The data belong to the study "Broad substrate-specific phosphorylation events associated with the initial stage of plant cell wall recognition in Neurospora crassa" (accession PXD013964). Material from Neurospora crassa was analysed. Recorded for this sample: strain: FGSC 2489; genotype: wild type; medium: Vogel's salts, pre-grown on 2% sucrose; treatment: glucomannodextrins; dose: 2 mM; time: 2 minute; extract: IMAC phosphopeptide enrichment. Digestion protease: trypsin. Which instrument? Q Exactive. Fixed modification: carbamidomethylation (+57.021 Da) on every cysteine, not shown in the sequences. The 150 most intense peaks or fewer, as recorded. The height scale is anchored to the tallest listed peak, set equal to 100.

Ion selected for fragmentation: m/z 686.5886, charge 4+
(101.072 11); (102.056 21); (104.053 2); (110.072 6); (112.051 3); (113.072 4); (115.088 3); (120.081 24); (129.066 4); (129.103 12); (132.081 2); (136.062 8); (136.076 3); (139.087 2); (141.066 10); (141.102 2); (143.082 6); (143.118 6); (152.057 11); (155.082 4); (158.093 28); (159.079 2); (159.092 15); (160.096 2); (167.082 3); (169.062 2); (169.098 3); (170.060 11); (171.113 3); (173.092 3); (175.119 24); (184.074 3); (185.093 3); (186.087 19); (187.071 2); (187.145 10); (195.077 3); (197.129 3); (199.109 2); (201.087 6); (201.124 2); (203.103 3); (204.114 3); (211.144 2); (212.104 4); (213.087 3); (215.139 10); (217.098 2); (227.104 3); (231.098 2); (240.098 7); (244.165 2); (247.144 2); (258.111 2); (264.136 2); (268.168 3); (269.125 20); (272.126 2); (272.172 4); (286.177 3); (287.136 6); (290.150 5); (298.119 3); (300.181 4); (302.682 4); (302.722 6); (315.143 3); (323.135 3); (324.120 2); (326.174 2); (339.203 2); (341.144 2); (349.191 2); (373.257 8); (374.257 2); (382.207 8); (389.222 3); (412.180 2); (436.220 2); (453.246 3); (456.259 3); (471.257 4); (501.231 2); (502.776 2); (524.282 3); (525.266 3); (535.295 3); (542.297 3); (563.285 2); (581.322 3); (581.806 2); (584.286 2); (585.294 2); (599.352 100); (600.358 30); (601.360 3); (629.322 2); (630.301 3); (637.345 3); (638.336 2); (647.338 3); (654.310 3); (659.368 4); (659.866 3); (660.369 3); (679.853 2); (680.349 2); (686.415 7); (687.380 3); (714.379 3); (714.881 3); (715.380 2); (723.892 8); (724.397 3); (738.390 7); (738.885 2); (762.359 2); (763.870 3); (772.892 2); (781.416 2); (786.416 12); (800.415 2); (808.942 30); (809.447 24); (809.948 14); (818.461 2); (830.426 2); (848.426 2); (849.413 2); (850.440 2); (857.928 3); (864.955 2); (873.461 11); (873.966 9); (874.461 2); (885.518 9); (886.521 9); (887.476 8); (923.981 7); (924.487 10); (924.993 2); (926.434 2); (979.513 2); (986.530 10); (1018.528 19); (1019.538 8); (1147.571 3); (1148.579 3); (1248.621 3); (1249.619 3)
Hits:
1) NATLAAEQTEGLERPPS[+79.9663]AIDPEVVR | near certain, 99%
Modified residues: phosphorylation on S17 | Mass error: +1.0 ppm | Precursor neutral mass: 2742.325 Da
Annotation: imm Q = 101.072, imm E = 102.056, internal AA-CO = 115.088, internal AA = 143.082, internal GL-CO = 143.118, internal AT-H2O = 155.082, a2 = 158.093, b2-NH3 = 169.062, internal GL = 171.113, internal AT = 173.092, y1 = 175.119, internal DP-CO = 185.093, b2 = 186.087, internal EG = 187.071, internal TL-CO = 187.145, internal TL-H2O = 197.129, internal PE-CO = 199.109, internal AE = 201.087, internal TE-CO = 203.103, internal DP = 213.087, internal TL = 215.139, internal PE = 227.104, internal TE = 231.098, internal EQ-H2O = 240.098, internal EQ = 258.111, internal ATL-H2O = 268.168, b3-H2O = 269.125, internal AAE = 272.126, internal ATL = 286.177, b3 = 287.136, y5(2+) = 300.181, internal IDP = 326.174, y3 = 373.257, y3 iso1 = 374.257, b4-H2O = 382.207, b5-H2O = 453.246, internal GLER = 456.259, b5 = 471.257, b6-H2O = 524.282, b6-NH3 = 525.266, b6 = 542.297, y11-H3PO4(2+) = 581.322, y5 = 599.352, y5 iso1 = 600.358, y5 iso2 = 601.360, y11(2+) = 630.301, b7-NH3 = 654.310, y12-H3PO4(2+) = 659.368, y12-H3PO4(2+) iso1 = 659.866, y12-H3PO4(2+) iso2 = 660.369, y6 = 714.379, y6 iso1 = 715.380, y13-H3PO4(2+) = 723.892, y13-H3PO4(2+) iso1 = 724.397, y13-H2O(2+) = 763.870, y15-H3PO4(2+) = 808.942, y15-H3PO4(2+) iso1 = 809.447, y15-H3PO4(2+) iso2 = 809.948, y15-NH3(2+) = 849.413, y15(2+) = 857.928, y16-H3PO4(2+) = 873.461, y16-H3PO4(2+) iso1 = 873.966, y16-H3PO4(2+) iso2 = 874.461, y17-H3PO4(2+) = 923.981, y17-H3PO4(2+) iso1 = 924.487, y17-H3PO4(2+) iso2 = 924.993